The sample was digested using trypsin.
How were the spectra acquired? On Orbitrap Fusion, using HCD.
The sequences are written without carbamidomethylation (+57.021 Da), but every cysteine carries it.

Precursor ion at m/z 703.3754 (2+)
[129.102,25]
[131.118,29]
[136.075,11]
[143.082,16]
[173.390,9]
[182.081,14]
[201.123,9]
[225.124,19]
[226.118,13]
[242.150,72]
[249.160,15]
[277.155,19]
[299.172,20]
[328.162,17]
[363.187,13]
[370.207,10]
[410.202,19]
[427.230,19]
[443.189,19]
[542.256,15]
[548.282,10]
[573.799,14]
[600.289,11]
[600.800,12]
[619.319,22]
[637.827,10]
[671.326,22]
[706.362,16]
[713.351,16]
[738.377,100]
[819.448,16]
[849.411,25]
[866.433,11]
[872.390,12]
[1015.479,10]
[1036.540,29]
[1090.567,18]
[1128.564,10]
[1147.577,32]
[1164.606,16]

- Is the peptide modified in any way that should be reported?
  No, there is none to report.

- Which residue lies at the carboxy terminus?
  It is threonine (T).

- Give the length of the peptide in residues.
  Residues: 13.

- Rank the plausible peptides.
  * LQQGLQPVVDHAT (0.99)

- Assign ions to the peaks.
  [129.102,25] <unknown>
[131.118,29] <unknown>
[136.075,11] <unknown>
[143.082,16] <unknown>
[173.390,9] <unknown>
[182.081,14] <unknown>
[201.123,9] <unknown>
[225.124,19] <b2-NH3>
[226.118,13] <int QP>
[242.150,72] <b2>
[249.160,15] <unknown>
[277.155,19] <unknown>
[299.172,20] <int QGL>
[328.162,17] <y3>
[363.187,13] <unknown>
[370.207,10] <b3>
[410.202,19] <b4-NH3>
[427.230,19] <b4>
[443.189,19] <y4>
[542.256,15] <y5>
[548.282,10] <int PVVDH>
[573.799,14] <y11-H2O^2>
[600.289,11] <unknown>
[600.800,12] <unknown>
[619.319,22] <int PVVDHA>
[637.827,10] <y12-H2O^2>
[671.326,22] <unknown>
[706.362,16] <unknown>
[713.351,16] <unknown>
[738.377,100] <y7>
[819.448,16] <unknown>
[849.411,25] <y8-NH3>
[866.433,11] <y8>
[872.390,12] <unknown>
[1015.479,10] <unknown>
[1036.540,29] <y10>
[1090.567,18] <unknown>
[1128.564,10] <unknown>
[1147.577,32] <y11-NH3>
[1164.606,16] <y11>

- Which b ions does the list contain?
  b2, b3 and b4.

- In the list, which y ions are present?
  y3, y4, y5, y7, y8, y10 and y11.

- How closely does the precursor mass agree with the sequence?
  Against the calculated m/z of 703.3753, the error is +0.1 ppm.